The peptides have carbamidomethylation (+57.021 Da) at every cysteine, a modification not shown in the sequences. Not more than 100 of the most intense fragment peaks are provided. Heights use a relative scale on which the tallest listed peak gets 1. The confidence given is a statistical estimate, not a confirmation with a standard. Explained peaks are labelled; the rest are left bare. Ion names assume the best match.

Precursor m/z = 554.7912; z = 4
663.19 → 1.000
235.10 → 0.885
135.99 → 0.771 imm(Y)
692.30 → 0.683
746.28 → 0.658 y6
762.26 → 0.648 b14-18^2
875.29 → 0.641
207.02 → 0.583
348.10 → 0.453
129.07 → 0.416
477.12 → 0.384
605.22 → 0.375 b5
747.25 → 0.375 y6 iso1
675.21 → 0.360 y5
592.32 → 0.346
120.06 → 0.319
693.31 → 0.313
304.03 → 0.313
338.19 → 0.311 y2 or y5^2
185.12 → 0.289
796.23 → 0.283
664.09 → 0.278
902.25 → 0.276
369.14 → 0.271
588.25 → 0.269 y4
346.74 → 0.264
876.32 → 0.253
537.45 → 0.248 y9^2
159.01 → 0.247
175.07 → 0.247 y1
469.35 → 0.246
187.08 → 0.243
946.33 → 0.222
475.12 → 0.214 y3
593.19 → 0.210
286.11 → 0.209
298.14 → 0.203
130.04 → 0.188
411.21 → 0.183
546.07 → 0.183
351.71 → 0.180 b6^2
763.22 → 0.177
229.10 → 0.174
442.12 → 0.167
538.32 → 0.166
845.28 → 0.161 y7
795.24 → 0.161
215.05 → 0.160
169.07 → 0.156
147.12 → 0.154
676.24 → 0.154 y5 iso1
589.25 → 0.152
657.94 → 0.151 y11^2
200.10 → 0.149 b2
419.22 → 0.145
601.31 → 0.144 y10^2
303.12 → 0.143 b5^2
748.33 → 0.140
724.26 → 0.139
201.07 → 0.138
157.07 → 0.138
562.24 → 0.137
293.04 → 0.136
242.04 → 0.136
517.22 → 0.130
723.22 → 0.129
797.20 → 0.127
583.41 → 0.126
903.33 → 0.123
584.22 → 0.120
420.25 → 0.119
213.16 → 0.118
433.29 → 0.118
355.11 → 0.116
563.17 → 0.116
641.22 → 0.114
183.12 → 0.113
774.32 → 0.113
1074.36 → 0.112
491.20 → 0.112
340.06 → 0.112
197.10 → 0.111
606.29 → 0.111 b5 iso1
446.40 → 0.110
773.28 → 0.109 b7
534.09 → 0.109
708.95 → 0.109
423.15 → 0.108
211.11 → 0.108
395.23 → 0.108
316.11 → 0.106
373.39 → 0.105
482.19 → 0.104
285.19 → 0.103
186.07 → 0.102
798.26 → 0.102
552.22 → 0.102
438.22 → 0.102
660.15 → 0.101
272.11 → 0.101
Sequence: AKYEIPAEIQNNVASLHYR, 99%
PTMs: none
Molecular formula: C99H154N28O30
Monoisotopic mass: 2215.1386 Da
Precursor mass error: -1.3 ppm
Intensity explained: 26%
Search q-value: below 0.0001
Source protein: Ctr9, isoform A (Ctr9, Q7K0X3)
Location: 445-463
Organism: Drosophila melanogaster
Order not shown by the fragments: A1-K2, Y3-I5, H17-Y18

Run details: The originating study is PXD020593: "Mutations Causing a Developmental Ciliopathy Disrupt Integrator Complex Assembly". The study covers Drosophila melanogaster and Homo sapiens. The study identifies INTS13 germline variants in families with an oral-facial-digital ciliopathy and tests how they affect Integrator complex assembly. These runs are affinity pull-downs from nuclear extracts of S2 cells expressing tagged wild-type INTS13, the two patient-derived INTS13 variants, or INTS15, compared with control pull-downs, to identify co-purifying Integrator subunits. Experimental condition: strain: S2. Peptides were generated by digestion with trypsin. Spectrometer: Orbitrap Fusion. Low-resolution MS/MS; allow 0.5 m/z on fragment masses.